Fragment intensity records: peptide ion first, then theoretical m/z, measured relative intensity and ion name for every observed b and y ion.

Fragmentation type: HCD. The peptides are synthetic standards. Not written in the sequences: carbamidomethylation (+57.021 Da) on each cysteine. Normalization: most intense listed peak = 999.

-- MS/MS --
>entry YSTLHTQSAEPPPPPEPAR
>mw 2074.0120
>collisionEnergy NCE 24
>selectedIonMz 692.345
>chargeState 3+
175.119 <5> <y1>
251.103 <9> <b2>
285.156 <3> <y5++>
333.682 <30> <y6++>
343.209 <11> <y3>
382.208 <170> <y7++>
430.735 <207> <y8++>
459.719 <3> <b8++>
479.261 <999> <y9++>
495.238 <13> <b9++>
543.783 <2> <y10++>
559.759 <41> <b10++>
569.304 <26> <y5>
602.293 <18> <b5>
608.286 <109> <b11++>
656.812 <59> <b12++>
666.357 <93> <y6>
703.341 <16> <b6>
705.338 <21> <b13++>
737.370 <2> <y14++>
753.865 <4> <b14++>
763.410 <170> <y7>
831.400 <18> <b7>
860.462 <141> <y8>
918.432 <19> <b8>
957.515 <79> <y9>
989.469 <46> <b9>
1086.558 <3> <y10>
1118.511 <373> <b10>
1215.564 <23> <b11>

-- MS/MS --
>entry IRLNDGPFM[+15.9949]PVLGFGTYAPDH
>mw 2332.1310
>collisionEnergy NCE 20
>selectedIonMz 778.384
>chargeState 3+
156.077 <42> <y1>
270.192 <31> <b2>
368.156 <278> <y3>
383.714 <21> <b7++>
439.194 <171> <y4>
454.201 <38> <y8++>
457.248 <105> <b8++>
482.712 <29> <y9++>
530.766 <710> <b9++>
539.254 <109> <y10++>
579.292 <83> <b10++>
602.257 <164> <y5>
612.346 <111> <b5>
628.826 <999> <b11++>
637.314 <579> <y12++>
669.368 <81> <b6>
685.368 <658> <b12++>
703.305 <139> <y6>
710.832 <108> <y13++>
713.879 <236> <b13++>
760.326 <525> <y7>
787.413 <285> <b14++>
815.924 <85> <b15++>
861.403 <52> <y16++>
866.448 <104> <b16++>
907.394 <248> <y8>
913.489 <161> <b8>
947.980 <35> <b17++>
964.416 <999> <y9>
983.498 <102> <b18++>
1032.480 <36> <y19++>
1060.524 <525> <b9>
1077.500 <649> <y10>
1176.568 <28> <y11>
1256.646 <107> <b11>
1273.621 <383> <y12>
1369.730 <28> <b12>
1426.751 <44> <b13>

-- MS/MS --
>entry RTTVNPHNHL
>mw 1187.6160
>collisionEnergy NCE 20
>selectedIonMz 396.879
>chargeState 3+
132.102 <178> <y1>
260.635 <51> <y4++>
269.161 <67> <y2>
286.661 <55> <b5++>
309.161 <999> <y5++>
359.204 <397> <b3>
366.183 <204> <y6++>
383.204 <215> <y3>
403.717 <56> <b7++>
458.272 <586> <b4>
460.738 <182> <b8++>
466.241 <28> <y8++>
516.765 <34> <y9++>
520.263 <199> <y4>
529.268 <715> <b9++>
572.315 <807> <b5>
617.315 <536> <y5>
731.358 <80> <y6>
920.470 <60> <b8>

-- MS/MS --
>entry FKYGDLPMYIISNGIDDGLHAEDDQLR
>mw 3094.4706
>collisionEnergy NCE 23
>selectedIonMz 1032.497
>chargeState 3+
175.119 <141> <y1>
276.171 <428> <b2>
416.262 <162> <y3>
439.234 <136> <b3>
492.231 <232> <y8++>
496.255 <32> <b4>
531.289 <173> <y4>
558.265 <39> <b9++>
577.283 <387> <y10++>
611.282 <212> <b5>
614.807 <28> <b10++>
634.797 <192> <y11++>
646.315 <68> <y5>
692.310 <83> <y12++>
724.366 <498> <b6>
775.358 <141> <y6>
777.363 <57> <y14++>
800.397 <57> <b14++>
846.395 <275> <y7>
877.901 <187> <y16++>
934.443 <162> <y17++>
952.460 <34> <b8>
983.454 <337> <y8>
990.985 <131> <y18++>
1000.477 <82> <b18++>
1072.516 <92> <y19++>
1096.538 <34> <y9>
1115.523 <68> <b9>
1125.549 <71> <b20++>
1138.037 <48> <y20++>
1153.560 <135> <y10>
1161.067 <60> <b21++>
1186.563 <999> <y21++>
1225.589 <45> <b22++>
1228.607 <100> <b10>
1243.105 <239> <y22++>
1268.587 <73> <y11>
1283.102 <49> <b23++>
1300.619 <95> <y23++>
1329.129 <224> <y24++>
1340.615 <64> <b24++>
1383.614 <73> <y12>
1410.661 <591> <y25++>
1553.719 <49> <y14>
1667.762 <42> <y15>
1754.794 <47> <y16>
1827.899 <28> <b16>
1867.878 <30> <y17>
1942.926 <34> <b17>

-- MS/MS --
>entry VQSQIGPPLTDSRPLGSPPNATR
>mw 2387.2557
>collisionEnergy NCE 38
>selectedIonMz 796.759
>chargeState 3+
175.119 <218> <y1>
228.134 <473> <b2>
276.167 <26> <y2>
315.166 <122> <b3>
347.204 <31> <y3>
443.225 <52> <b4>
505.275 <15> <y10++>
556.309 <17> <b5>
558.299 <38> <y5>
583.325 <30> <y11++>
626.841 <933> <y12++>
655.352 <174> <y6>
684.355 <43> <y13++>
734.879 <55> <y14++>
742.384 <36> <y7>
791.421 <36> <y15++>
799.406 <58> <y8>
839.947 <186> <y16++>
867.463 <17> <b17++>
888.474 <446> <y17++>
916.984 <999> <y18++>
964.515 <13> <b19++>
973.526 <318> <y19++>
1009.543 <268> <y10>
1037.556 <49> <y20++>
1081.072 <274> <y21++>
1136.595 <26> <b11>
1252.676 <28> <y12>

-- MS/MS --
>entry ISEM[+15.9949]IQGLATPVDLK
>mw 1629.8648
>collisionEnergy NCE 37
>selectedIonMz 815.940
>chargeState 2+
147.113 <162> <y1>
201.123 <107> <b2>
260.197 <321> <y2>
330.166 <176> <b3>
375.224 <289> <y3>
474.292 <47> <y4>
477.201 <305> <b4>
521.301 <23> <y10++>
571.345 <999> <y5>
590.285 <27> <b5>
672.393 <216> <y6>
718.344 <6> <b6>
743.430 <175> <y7>
775.365 <27> <b7>
856.514 <59> <y8>
888.450 <4> <b8>
913.535 <271> <y9>
1041.594 <81> <y10>
1154.678 <60> <y11>

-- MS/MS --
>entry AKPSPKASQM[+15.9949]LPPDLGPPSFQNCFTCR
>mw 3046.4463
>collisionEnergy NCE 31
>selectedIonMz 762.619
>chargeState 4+
175.119 <217> <y1>
200.139 <427> <b2>
297.192 <26> <b3>
299.171 <25> <b9+++>
335.150 <136> <y2>
372.152 <26> <y5++>
384.224 <41> <b4>
429.173 <24> <y6++>
436.197 <254> <y3>
493.203 <31> <y7++>
521.771 <94> <b10++>
566.737 <45> <y8++>
578.313 <212> <b11++>
583.266 <312> <y4>
626.840 <150> <b12++>
658.779 <101> <y10++>
707.306 <999> <y11++>
732.879 <365> <b14++>
735.816 <67> <y12++>
743.296 <239> <y5>
789.421 <105> <b15++>
817.932 <674> <b16++>
857.339 <521> <y6>
866.459 <46> <b17++>
946.925 <131> <y16++>
958.501 <78> <b19++>
985.398 <312> <y7>
1042.535 <49> <b10>
1132.466 <136> <y8>
1155.619 <244> <b11>
1219.498 <124> <y9>
1316.551 <507> <y10>
1413.604 <50> <y11>
1470.625 <38> <y12>

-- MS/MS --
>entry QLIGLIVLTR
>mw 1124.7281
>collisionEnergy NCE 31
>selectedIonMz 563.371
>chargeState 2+
175.119 <110> <y1>
242.150 <251> <b2>
276.167 <55> <y2>
355.234 <94> <b3>
389.251 <135> <y3>
412.255 <24> <b4>
488.319 <358> <y4>
601.403 <506> <y5>
714.487 <152> <y6>
771.509 <999> <y7>
884.593 <803> <y8>
997.677 <77> <y9>

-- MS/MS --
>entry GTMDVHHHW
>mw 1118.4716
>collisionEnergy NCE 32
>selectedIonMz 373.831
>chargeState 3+
159.076 <286> <b2>
205.097 <664> <y1>
308.641 <593> <y4++>
342.156 <999> <y2>
358.175 <198> <y5++>
415.688 <268> <y6++>
479.215 <332> <y3>
481.208 <219> <y7++>
616.274 <388> <y4>
830.369 <184> <y6>

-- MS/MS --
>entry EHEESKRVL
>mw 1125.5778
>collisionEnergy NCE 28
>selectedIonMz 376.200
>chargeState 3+
132.102 <220> <y1>
267.109 <284> <b2>
301.703 <999> <y5++>
387.271 <576> <y3>
396.151 <178> <b3>
430.745 <291> <y7++>
498.249 <371> <b8++>
499.275 <391> <y8++>
515.366 <234> <y4>
602.398 <195> <y5>

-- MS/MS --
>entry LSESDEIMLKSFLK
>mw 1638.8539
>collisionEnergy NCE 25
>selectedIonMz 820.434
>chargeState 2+
147.113 <325> <y1>
201.123 <198> <b2>
260.197 <185> <y2>
330.166 <49> <b3>
407.265 <92> <y3>
417.198 <41> <b4>
494.297 <470> <y4>
532.225 <181> <b5>
554.825 <54> <y9++>
612.339 <50> <y10++>
617.305 <29> <b11++>
622.392 <366> <y5>
655.855 <363> <y11++>
661.268 <203> <b6>
690.839 <30> <b12++>
720.376 <715> <y12++>
735.476 <286> <y6>
747.381 <28> <b13++>
763.892 <999> <y13++>
774.352 <114> <b7>
866.517 <708> <y7>
905.392 <199> <b8>
979.601 <422> <y8>
1018.476 <108> <b9>
1108.643 <342> <y9>
1223.670 <260> <y10>
1233.603 <92> <b11>
1310.702 <442> <y11>
1380.672 <116> <b12>
1439.745 <180> <y12>
1493.756 <237> <b13>
1526.777 <52> <y13>

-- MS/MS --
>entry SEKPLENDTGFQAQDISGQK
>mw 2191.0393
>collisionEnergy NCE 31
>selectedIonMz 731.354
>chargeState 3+
147.113 <96> <y1>
173.092 <87> <b3++>
217.082 <49> <b2>
275.171 <30> <y2>
332.193 <204> <y3>
345.177 <44> <b3>
388.201 <46> <y7++>
419.225 <473> <y4>
487.749 <40> <y9++>
532.309 <276> <y5>
536.251 <51> <b10++>
555.314 <55> <b5>
561.283 <59> <y10++>
647.336 <464> <y6>
673.815 <32> <b12++>
684.356 <53> <b6>
709.333 <50> <b13++>
775.394 <502> <y7>
798.399 <43> <b7>
846.432 <999> <y8>
887.418 <44> <b16++>
913.426 <116> <b8>
924.442 <45> <y17++>
974.490 <336> <y9>
1014.474 <54> <b9>
1071.495 <285> <b10>
1121.559 <91> <y10>
1178.580 <156> <y11>
1218.564 <100> <b11>

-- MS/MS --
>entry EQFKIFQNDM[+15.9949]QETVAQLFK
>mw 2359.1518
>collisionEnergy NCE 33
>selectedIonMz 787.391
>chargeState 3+
147.113 <379> <y1>
258.108 <481> <b2>
294.181 <627> <y2>
405.177 <105> <b3>
407.265 <420> <y3>
533.272 <71> <b4>
535.324 <299> <y4>
575.780 <34> <b9++>
605.810 <23> <y10++>
606.361 <863> <y5>
646.356 <306> <b5>
649.298 <22> <b10++>
705.429 <351> <y6>
793.424 <154> <b6>
806.477 <999> <y7>
921.483 <90> <b7>
935.520 <661> <y8>
1035.526 <29> <b8>
1063.578 <321> <y9>
1150.553 <129> <b9>
1210.614 <35> <y10>
1297.588 <25> <b10>
1325.641 <34> <y11>
1425.647 <25> <b11>